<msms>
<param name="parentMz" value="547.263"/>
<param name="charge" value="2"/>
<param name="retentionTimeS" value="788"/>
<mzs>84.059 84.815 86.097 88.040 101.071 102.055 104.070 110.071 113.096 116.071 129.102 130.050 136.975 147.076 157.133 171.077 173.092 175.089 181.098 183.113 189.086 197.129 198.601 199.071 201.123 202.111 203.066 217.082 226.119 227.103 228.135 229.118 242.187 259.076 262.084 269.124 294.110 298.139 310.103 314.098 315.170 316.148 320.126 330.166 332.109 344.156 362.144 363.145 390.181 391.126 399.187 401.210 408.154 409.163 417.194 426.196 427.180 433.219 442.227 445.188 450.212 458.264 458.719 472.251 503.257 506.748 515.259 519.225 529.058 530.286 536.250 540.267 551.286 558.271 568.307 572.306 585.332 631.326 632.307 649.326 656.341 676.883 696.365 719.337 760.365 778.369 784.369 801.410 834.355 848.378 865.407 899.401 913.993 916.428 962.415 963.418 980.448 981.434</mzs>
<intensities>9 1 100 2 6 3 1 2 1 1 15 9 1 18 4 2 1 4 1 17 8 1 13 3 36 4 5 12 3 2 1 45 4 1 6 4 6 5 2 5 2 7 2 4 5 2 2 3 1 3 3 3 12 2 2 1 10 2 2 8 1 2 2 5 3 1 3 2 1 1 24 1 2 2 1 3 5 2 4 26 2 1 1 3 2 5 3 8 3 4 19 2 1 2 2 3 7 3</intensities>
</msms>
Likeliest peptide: LDSELKNM[Oxidation]Q (99%)
PTMs: oxidation on M8
Elemental formula: C44H76N12O18S
Intensity explained: 74%
Cleavages seen: 8 of 8
From protein: Keratin, type II cytoskeletal 1 (KRT1, P04264)
Protein's organism: Homo sapiens
Observed mass: 1092.511 Da
Peptide ends: one end was not made by the enzyme
Peak annotations: 147.076 -> y1 | 294.110 -> y2 | 408.154 -> y3 | 536.250 -> y4 | 649.326 -> y5 | 778.369 -> y6 | 865.407 -> y7 | 980.448 -> y8 | 229.118 -> b2 | 316.148 -> b3 | 445.188 -> b4 | 558.271 -> b5 | 130.050 -> y1-NH3 | 344.156 -> y3-CH4SO | 391.126 -> y3-NH3 | 472.251 -> y4-CH4SO | 519.225 -> y4-NH3 | 585.332 -> y5-CH4SO | 632.307 -> y5-NH3 | 760.365 -> y6-H2O | 801.410 -> y7-CH4SO | 848.378 -> y7-NH3 | 916.428 -> y8-CH4SO | 962.415 -> y8-H2O | 963.418 -> y8-NH3 | 298.139 -> b3-H2O | 427.180 -> b4-H2O | 540.267 -> b5-H2O | 201.123 -> a2 | 417.194 -> a4 | 515.259 -> precursor-CH4SO 2+ | 189.086 -> SE-CO internal | 199.071 -> SE-H2O internal | 203.066 -> DS internal | 217.082 -> SE internal | 242.187 -> LK internal | 262.084 -> NM[Oxidation] internal | 314.098 -> DSE-H2O internal | 330.166 -> SEL internal | 332.109 -> DSE internal | 390.181 -> KNM[Oxidation] internal | 86.097 -> immonium L/I | 88.040 -> immonium D | 101.071 -> immonium Q | 102.055 -> immonium E

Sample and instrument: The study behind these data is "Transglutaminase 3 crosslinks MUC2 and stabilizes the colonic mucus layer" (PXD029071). Organism of origin: Mus musculus. Sample details: material: colonic mucus, MUC2 gel band; genotype: Tgm3 knockout. Cleaved with trypsin. Spectra from Q Exactive HF.